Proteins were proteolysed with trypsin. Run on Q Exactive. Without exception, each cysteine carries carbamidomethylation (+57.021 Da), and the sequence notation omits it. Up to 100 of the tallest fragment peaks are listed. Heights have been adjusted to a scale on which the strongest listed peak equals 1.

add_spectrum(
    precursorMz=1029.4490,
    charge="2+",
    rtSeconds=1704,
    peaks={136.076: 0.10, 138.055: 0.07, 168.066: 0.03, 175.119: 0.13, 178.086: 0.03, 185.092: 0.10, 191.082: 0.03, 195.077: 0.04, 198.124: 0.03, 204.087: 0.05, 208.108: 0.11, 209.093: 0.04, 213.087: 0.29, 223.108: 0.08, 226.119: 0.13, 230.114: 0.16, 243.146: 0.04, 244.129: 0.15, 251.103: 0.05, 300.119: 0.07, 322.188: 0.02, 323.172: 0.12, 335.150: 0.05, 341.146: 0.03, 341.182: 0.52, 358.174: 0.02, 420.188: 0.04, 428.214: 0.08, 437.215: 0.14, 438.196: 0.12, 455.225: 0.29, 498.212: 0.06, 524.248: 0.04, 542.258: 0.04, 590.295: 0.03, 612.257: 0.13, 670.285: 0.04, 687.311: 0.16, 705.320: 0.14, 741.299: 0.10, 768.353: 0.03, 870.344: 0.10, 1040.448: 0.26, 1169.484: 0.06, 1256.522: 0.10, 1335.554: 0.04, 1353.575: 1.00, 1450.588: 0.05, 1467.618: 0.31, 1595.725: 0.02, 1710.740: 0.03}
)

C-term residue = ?
R, that is, arginine.

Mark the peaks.
136.076 = Y immonium, 175.119 = y1, 185.092 = internal SP, 213.087 = internal PD, 223.108 = a2, 243.146 = internal KN, 244.129 = internal DK, 251.103 = b2, 300.119 = internal SPD, 335.150 = y2, 341.182 = internal PDK, 358.174 = internal DKN, 428.214 = internal SPDK, 455.225 = internal PDKN, 498.212 = y3, 612.257 = y4, 687.311 = b6-H2O, 705.320 = b6, 741.299 = y5, 870.344 = y6, 1040.448 = y8, 1169.484 = y9, 1256.522 = y10, 1335.554 = y11-H2O, 1353.575 = y11, 1450.588 = y12-NH3, 1467.618 = y12, 1595.725 = y13, 1710.740 = y14

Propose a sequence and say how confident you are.
YSPDKNPSEGLEENYCR
Confidence: 99%
Close rivals: none in contention

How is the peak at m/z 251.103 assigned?
You are looking at b2 at m/z 251.103, which corresponds to the first 2 residues (YS), charge 1+.

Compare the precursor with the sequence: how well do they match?
Expected m/z 1029.4471; deviation +1.9 ppm.

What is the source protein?
Plasminogen (PLG, A0A9L0SQ87), residues 204 to 220.